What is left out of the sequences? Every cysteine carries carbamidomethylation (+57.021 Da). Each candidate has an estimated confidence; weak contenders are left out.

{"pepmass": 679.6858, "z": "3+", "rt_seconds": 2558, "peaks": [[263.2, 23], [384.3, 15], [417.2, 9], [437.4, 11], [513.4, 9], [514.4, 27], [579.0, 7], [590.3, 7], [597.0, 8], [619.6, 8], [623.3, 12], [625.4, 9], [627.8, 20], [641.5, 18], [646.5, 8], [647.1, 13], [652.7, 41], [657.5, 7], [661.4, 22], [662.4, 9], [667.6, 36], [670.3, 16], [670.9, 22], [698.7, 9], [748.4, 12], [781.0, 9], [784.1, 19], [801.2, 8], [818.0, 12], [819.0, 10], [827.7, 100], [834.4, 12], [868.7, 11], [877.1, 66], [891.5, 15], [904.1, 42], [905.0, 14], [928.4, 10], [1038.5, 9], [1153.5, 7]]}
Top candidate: VGKVSAVDKDFGPNGEVRY
Assignment confidence: 0.99
Elemental formula: C90H141N25O29
Calculated monoisotopic mass: 2036.0327 Da
Precursor error: +1.4 ppm
Intensity explained: 51%
Cleavages seen: 12 of 18
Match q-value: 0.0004
Protein: Protocadherin Fat 4 (FAT4, Q6V0I7)
Residues: 1119-1137
Species: Homo sapiens
Measured neutral mass: 2036.036 Da
Order taken from the database: V1-G2, V7-K9, P13-N14, G15-E16, V17-R18
Assigned peaks: 384.3 b4; 437.4 y3; 514.4 a6; 619.6 b18+++; 623.3 y5; 627.8 y17+++; 641.5 y11++ or b7; 748.4 y13++; 784.1 y14++; 801.2 b16++; 827.7 y15++; 834.4 y7; 877.1 y16++; 891.5 y8; 928.4 b18++; 1038.5 y9; 1153.5 y10

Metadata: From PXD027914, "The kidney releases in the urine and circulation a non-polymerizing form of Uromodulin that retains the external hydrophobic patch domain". Derived from Homo sapiens. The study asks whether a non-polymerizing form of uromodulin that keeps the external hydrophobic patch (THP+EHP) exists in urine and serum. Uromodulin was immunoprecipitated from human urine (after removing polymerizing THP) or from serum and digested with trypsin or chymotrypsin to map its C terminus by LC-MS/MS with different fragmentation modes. The sample: method: Orbitrap Fusion Lumos, chymotrypsin digest, CID. Digestion: chymotrypsin. Method used for fragmentation: CID. MS2 resolution: low (0.5 m/z tolerance).